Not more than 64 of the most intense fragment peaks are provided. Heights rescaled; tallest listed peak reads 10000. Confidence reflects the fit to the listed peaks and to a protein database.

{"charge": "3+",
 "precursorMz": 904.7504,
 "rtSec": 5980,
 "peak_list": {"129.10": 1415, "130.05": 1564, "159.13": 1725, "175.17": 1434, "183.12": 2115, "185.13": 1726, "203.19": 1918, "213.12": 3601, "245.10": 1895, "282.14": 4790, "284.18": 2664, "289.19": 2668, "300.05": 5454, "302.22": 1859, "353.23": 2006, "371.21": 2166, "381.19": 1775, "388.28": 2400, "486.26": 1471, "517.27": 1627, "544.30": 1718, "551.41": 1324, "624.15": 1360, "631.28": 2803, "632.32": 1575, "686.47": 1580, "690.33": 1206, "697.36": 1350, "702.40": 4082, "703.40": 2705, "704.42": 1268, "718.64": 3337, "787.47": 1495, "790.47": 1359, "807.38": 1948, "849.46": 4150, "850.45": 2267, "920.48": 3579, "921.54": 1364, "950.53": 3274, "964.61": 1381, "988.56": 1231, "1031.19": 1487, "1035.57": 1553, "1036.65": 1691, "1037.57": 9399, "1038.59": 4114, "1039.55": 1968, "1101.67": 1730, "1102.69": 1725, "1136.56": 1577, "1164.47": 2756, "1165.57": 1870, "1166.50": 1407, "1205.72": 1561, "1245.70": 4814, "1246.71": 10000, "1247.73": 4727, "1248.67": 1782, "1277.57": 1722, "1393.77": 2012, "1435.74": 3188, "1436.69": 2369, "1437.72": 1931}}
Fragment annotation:
289.19,y3 +AAK
388.28,y4 +V
517.27,y5 +E
631.28,y6 +N
702.40,y7 +A
849.46,y8 +F
950.53,y9 +T
1037.57,y10 +S
1136.56,y11 +V
1435.74,y14 +PDS
718.64,y14^2
807.38,b7
920.48,b8 +L
1164.47,b10 +ED
1277.57,b11 +I
129.10,y1-H2O
371.21,y4-NH3
213.12,b2-H2O
544.30,b5-H2O
203.19,a2
850.45,y8 13C
921.54,b8 13C
1038.59,y10 13C
1165.57,b10 13C
1436.69,y14 13C
Candidate: VMDESMNLEDIPDSVSTFANEVAAK (99%)
Modified residues: none
Formula: C114H182N28O44S2
Monoisotopic mass: 2711.2306 Da
Precursor mass error: -0.5 ppm
Intensity explained: 45%
Taxon: Mus musculus
Order taken from the database: V1-N7, E9-D10, P12-S14, A23-K25

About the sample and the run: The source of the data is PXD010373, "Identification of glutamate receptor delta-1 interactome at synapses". Sampled organism(s): Mus musculus. Conditions of this sample: strain: Swiss; material: brain synaptic membrane fraction; time: postnatal day 15; extract: immunoprecipitation, on-bead tryptic digest. The protease used was trypsin. Instrument: Orbitrap Fusion Lumos; fragmentation: HCD. MS2 resolution: low (0.5 m/z tolerance).